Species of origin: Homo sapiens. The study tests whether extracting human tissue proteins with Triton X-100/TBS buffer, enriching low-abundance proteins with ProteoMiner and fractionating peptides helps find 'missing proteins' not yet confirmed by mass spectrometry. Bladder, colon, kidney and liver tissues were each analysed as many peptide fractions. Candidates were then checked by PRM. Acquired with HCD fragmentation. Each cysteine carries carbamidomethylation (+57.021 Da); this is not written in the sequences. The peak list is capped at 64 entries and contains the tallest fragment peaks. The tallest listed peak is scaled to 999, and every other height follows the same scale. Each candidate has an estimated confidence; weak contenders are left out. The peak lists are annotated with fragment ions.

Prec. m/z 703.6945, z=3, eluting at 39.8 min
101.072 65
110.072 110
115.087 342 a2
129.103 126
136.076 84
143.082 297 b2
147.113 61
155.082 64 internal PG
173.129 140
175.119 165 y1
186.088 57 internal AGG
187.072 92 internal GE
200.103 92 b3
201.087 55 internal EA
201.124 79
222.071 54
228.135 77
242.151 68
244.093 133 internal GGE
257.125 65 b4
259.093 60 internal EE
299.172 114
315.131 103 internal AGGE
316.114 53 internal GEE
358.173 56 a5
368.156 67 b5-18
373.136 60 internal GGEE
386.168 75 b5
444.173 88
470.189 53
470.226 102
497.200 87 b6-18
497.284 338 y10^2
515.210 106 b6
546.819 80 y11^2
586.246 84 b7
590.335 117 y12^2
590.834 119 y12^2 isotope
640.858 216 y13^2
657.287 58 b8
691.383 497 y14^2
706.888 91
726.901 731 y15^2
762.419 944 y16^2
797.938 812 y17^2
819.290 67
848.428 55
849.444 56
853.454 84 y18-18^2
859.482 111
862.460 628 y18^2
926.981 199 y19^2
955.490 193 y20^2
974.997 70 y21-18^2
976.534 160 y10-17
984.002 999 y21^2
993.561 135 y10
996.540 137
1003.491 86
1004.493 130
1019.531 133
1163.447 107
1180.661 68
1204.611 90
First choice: AAGGEEAAATTSVPGSPGLPGRR [confident]
Modifications: none; Calculated mass: 2108.0610 Da; Mass error: +0.3 ppm; Bond coverage: 13 of 22; Observed mass: 2108.062 Da